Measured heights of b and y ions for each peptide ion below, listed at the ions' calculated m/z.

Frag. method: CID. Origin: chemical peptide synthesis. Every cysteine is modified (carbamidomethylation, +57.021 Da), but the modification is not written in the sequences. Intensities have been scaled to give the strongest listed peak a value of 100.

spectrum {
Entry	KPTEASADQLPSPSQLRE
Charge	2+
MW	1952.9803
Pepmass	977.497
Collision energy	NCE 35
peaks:
[304.162, 1] y2
[327.203, 1] b3
[417.246, 1] y3
[456.245, 2] b4
[521.264, 1] b10^2
[527.282, 3] b5
[545.304, 2] y4
[613.307, 1] b12^2
[614.314, 2] b6
[632.336, 1] y5
[635.325, 1] y11^2
[685.352, 5] b7
[705.349, 1] b14^2
[714.360, 1] y13^2
[729.389, 17] y6
[769.378, 1] b15^2
[800.378, 28] b8
[814.400, 1] y15^2
[816.421, 5] y7
[864.924, 2] y16^2
[903.971, 14] b17^2
[913.450, 100] y17^2
[913.474, 100] y8
[928.437, 6] b9
[1026.558, 14] y9
[1041.521, 33] b10
[1138.574, 8] b11
[1154.616, 33] y10
[1225.606, 6] b12
[1269.643, 10] y11
[1322.659, 1] b13
[1340.680, 6] y12
[1409.691, 2] b14
[1427.713, 10] y13
[1498.750, 7] y14
[1537.749, 1] b15
[1627.792, 4] y15
[1650.833, 1] b16
[1728.840, 5] y16
[1825.893, 1] y17
}

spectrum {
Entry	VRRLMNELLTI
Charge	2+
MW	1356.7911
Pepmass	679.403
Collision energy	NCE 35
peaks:
[233.150, 11] y2
[256.177, 2] b2
[346.234, 1] y3
[385.726, 11] b6^2
[412.278, 8] b3
[450.248, 100] b7^2
[459.318, 2] y4
[506.790, 60] b8^2
[525.362, 3] b4
[563.332, 81] b9^2
[588.360, 1] y5
[613.856, 42] b10^2
[629.869, 5] y10^2
[656.402, 8] b5
[702.403, 1] y6
[770.445, 4] b6
[833.444, 1] y7
[899.488, 3] b7
[946.528, 1] y8
[1012.572, 3] b8
[1102.629, 7] y9
[1125.656, 3] b9
[1226.704, 1] b10
}

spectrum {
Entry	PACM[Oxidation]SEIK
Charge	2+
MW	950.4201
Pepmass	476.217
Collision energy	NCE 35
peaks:
[147.113, 16] y1
[169.097, 29] b2
[260.197, 12] y2
[312.157, 2] y5^2
[329.128, 3] b3
[389.239, 21] y3
[392.172, 58] y6^2
[476.163, 1] b4
[476.271, 1] y4
[563.195, 5] b5
[623.307, 2] y5
[692.238, 5] b6
[783.338, 100] y6
[805.322, 14] b7
[854.375, 3] y7
}

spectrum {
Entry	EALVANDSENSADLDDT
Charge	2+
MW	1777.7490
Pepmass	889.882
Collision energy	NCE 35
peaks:
[314.171, 17] b3
[350.119, 12] y3
[413.239, 24] b4
[463.203, 16] y4
[484.277, 23] b5
[578.230, 41] y5
[598.320, 20] b6
[649.268, 19] y6
[713.346, 34] b7
[736.300, 25] y7
[800.378, 18] b8
[850.342, 34] y8
[929.421, 38] b9
[979.385, 8] y9
[1043.464, 38] b10
[1066.417, 25] y10
[1130.496, 31] b11
[1181.444, 20] y11
[1201.533, 100] b12
[1295.487, 34] y12
[1316.560, 65] b13
[1366.524, 67] y13
[1429.644, 62] b14
[1465.593, 20] y14
[1544.671, 37] b15
[1578.677, 1] y15
[1659.698, 1] b16
}

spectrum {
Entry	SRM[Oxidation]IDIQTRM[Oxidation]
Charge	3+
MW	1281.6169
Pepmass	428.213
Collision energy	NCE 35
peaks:
[166.053, 9] y1
[196.092, 1] b3^2
[212.105, 3] y3^2
[244.140, 3] b2
[252.634, 4] b4^2
[276.134, 25] y4^2
[310.147, 68] b5^2
[322.154, 13] y2
[332.676, 31] y5^2
[366.689, 100] b6^2
[390.189, 9] y6^2
[391.176, 10] b3
[423.202, 35] y3
[430.718, 1] b7^2
[446.731, 1] y7^2
[481.242, 8] b8^2
[504.260, 15] b4
[520.249, 2] y8^2
[551.261, 95] y4
[559.293, 31] b9^2
[598.300, 1] y9^2
[619.287, 84] b5
[664.345, 12] y5
[732.371, 23] b6
[779.372, 1] y6
[860.429, 1] b7
[892.456, 1] y7
}